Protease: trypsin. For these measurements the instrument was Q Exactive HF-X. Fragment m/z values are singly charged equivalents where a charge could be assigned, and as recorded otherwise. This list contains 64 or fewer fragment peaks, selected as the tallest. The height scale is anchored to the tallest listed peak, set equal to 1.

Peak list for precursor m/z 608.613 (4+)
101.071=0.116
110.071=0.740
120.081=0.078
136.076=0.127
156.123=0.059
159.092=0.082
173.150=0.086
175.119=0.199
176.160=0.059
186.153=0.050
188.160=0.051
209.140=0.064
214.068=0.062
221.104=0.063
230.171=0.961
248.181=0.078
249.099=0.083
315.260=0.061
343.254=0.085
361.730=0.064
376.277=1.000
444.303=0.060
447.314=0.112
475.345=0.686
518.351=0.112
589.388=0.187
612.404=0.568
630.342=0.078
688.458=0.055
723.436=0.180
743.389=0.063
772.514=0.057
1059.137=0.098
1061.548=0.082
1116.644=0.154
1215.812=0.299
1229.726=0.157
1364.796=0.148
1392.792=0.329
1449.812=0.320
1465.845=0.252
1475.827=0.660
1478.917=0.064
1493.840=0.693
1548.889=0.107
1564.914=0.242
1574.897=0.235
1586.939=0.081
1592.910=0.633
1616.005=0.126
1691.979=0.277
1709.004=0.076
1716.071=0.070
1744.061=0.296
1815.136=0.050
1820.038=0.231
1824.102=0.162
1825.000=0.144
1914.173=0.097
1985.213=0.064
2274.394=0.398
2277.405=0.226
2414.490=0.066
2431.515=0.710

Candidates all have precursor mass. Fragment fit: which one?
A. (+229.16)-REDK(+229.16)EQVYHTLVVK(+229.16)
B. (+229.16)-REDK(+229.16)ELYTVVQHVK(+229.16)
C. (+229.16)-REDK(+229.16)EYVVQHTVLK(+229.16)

Answer: B ((+229.16)-REDK(+229.16)ELYTVVQHVK(+229.16)). In terms of matched b and y ions, the counts are 4 for A, 11 for B and 3 for C.

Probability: 99%
Fragment annotation:
376.28 → y1
475.35 → y2
612.40 → y3
630.34 → b3
1116.64 → b5
1229.73 → b6
1392.79 → b7
1493.84 → b8
1592.91 → b9
1691.98 → b10
1820.04 → b11
723.44 → y4-NH3
1475.83 → b8-H2O
1574.90 → b9-H2O
1364.80 → a7
1465.85 → a8
1564.91 → a9
101.07 → Q immonium
110.07 → H immonium
136.08 → Y immonium
230.17 → tag ion